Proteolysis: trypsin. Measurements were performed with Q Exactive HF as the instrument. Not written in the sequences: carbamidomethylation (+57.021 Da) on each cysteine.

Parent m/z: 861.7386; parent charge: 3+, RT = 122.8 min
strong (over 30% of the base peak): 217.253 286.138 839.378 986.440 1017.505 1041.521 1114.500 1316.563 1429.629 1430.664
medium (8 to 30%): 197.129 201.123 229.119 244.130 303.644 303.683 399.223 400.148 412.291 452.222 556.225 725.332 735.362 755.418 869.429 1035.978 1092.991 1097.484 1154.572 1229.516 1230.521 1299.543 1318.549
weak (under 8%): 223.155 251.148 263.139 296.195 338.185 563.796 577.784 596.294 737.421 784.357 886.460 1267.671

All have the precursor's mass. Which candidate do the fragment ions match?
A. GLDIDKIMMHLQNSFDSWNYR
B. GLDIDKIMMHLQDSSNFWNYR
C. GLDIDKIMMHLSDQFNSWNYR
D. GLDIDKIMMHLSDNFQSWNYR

C, i.e. GLDIDKIMMHLSDQFNSWNYR. The b and y ion matches total 14 for A, 14 for B, 19 for C and 17 for D.

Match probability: 0.99
Labelled peaks:
201.123 → internal-LS
223.155 → internal-HL-CO
229.119 → internal-LD
244.130 → internal-DK
251.148 → internal-HL
286.138 → b3
338.185 → y2
399.223 → b4
400.148 → internal-MMH
452.222 → y3
577.784 → b10++
725.332 → y5
735.362 → b13++
737.421 → b7-H2O
755.418 → b7
839.378 → y6
869.429 → b8-NH3
886.460 → b8
986.440 → y7
1017.505 → b9
1092.991 → y17++
1097.484 → y8-NH3
1114.500 → y8
1154.572 → b10
1229.516 → y9
1230.521 → y9 isotope
1267.671 → b11
1299.543 → y10-NH3
1316.563 → y10
1429.629 → y11